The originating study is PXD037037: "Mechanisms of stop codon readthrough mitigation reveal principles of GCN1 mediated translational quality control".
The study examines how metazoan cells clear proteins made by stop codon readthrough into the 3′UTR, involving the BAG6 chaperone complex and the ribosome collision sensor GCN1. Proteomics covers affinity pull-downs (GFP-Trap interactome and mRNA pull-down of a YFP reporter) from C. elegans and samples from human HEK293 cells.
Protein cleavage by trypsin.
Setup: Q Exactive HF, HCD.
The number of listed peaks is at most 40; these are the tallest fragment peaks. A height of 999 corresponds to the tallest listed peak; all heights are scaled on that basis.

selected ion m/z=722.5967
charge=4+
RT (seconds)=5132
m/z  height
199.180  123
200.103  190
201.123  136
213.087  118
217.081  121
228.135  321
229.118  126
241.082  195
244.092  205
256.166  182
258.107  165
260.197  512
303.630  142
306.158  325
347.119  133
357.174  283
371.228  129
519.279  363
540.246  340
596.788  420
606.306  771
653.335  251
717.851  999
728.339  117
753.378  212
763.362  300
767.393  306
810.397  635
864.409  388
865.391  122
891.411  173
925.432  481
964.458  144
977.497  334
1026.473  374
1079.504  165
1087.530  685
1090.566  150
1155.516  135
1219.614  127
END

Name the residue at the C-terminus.
The residue is lysine (K).

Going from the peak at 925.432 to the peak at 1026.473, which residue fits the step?
Here the gap is 101.041, a match for threonine (T) with its residue mass of 101.048.

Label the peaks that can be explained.
717.851,b12++
606.306,y6
810.397,y8
260.197,y2
925.432,y9
596.788,b10++
1026.473,y10
519.279,y5
540.246,b9++
767.393,b13++
653.335,b11++
753.378,y7
244.092,b2
200.103,internal-AQ
258.107,internal-QE
964.458,b8
201.123,internal-DL-CO
1155.516,y11
347.119,internal-SGSD
229.118,internal-DL
865.391,b7
217.081,internal-TD
728.339,b6

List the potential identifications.
NENVDRHVDLLEVAQETDGFSGSDLK (prob. 0.99)

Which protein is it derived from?
Outer mitochondrial transmembrane helix translocase (ATAD1, Q8NBU5, Homo sapiens), residues 275 to 300.

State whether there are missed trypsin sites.
The number of missed sites is 1: after R6.

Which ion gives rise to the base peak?
Ion: b12++. m/z: 717.851. Corresponds to the first 12 residues (NENVDRHVDLLE), charge 2+.

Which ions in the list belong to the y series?
y2, y5, y6, y7, y8, y9, y10 and y11.